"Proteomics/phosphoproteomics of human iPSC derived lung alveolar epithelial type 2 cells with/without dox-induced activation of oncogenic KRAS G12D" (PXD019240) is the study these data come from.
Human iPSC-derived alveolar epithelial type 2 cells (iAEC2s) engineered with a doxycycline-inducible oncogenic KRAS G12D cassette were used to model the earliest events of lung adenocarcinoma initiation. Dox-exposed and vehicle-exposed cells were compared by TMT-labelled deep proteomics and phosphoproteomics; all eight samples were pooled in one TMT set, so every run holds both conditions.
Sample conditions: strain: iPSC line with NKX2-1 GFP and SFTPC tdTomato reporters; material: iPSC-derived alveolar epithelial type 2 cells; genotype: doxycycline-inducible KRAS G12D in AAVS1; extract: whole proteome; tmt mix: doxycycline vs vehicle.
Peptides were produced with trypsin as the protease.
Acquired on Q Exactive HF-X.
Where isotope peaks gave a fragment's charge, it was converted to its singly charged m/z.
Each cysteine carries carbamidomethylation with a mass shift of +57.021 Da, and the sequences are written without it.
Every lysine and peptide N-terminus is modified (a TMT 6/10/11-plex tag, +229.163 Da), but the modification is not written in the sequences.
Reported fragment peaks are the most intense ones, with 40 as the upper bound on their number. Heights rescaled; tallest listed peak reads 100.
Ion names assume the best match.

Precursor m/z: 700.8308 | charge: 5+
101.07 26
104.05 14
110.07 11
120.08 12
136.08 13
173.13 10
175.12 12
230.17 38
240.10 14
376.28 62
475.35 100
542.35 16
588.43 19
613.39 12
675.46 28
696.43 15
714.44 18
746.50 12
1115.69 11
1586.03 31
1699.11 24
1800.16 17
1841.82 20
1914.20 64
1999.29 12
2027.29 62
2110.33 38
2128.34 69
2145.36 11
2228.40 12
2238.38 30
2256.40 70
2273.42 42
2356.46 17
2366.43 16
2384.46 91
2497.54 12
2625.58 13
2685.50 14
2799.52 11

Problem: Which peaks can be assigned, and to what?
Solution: y1 at 376.28, y2 at 475.35, y3 at 588.43, y4 at 675.46, y5 at 746.50, b6 at 1115.69, b8 at 1586.03, b9 at 1699.11, b10 at 1800.16, b11 at 1914.20, b12 at 2027.29, b13 at 2128.34, b14 at 2256.40, b15 at 2384.46, b16 at 2497.54, b13-H2O at 2110.33, b14-H2O at 2238.38, b15-H2O at 2366.43, a12 at 1999.29, a14 at 2228.40, a15 at 2356.46, immonium Q at 101.07, whole tag at 230.17

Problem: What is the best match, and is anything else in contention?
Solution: {"SLKEQAIKITNLTQQLEQASIVK": "almost certain, 99%"}

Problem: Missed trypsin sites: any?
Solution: Missed sites: 2, after K3 and K8.

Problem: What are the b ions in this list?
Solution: b6, b8, b9, b10, b11, b12, b13, b14, b15 and b16.

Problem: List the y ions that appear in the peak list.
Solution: y1, y2, y3, y4 and y5.

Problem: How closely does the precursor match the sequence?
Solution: Calculated m/z 700.8305 implies an error of +0.4 ppm.